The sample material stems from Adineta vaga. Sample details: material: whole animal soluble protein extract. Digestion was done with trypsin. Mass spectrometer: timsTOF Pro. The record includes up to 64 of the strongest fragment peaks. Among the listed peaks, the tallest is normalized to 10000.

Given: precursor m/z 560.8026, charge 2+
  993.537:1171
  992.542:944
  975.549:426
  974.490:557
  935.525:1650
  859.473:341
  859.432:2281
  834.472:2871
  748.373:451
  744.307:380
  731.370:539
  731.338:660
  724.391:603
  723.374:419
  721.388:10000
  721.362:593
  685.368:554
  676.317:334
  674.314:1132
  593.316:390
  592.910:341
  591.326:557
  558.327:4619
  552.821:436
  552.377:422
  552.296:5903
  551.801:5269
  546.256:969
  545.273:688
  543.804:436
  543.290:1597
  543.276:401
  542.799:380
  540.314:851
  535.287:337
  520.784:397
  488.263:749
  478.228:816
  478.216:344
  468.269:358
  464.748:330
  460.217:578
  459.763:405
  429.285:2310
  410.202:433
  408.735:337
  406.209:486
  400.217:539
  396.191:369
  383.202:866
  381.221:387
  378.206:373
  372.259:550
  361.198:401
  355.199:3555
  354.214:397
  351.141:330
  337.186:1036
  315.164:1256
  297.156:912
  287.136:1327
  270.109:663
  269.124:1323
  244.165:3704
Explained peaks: y2 at 244.165, y3 at 372.259, y4 at 429.285, y5 at 558.327, y6 at 721.388, y6++ at 361.198, y7 at 834.472, y8 at 935.525, y8++ at 468.269, y9 at 992.542, b3 at 287.136, b4 at 400.217, b9 at 974.490, y5-H2O at 540.314, y7-H2O++ at 408.735, y9-NH3++ at 488.263, b3-H2O at 269.124, b3-NH3 at 270.109, b5-H2O at 545.273, b5-NH3 at 546.256, b6-H2O at 674.314, b7-H2O at 731.338, b8-H2O at 859.432, precursor-H2O++ at 551.801, precursor-NH3++ at 552.296, EGK-H2O internal at 297.156, EGK internal at 315.164, TIY internal at 378.206, YEGK internal at 478.228, y9 isotope at 993.537
Best match: QGTIYEGKPK - 0.95
Modified residues: none
Chemical formula: C50H81N13O16
Share of listed intensity explained: 74%
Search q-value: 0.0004
Observed mass: 1119.591 Da
Order not fixed by the main ion series: none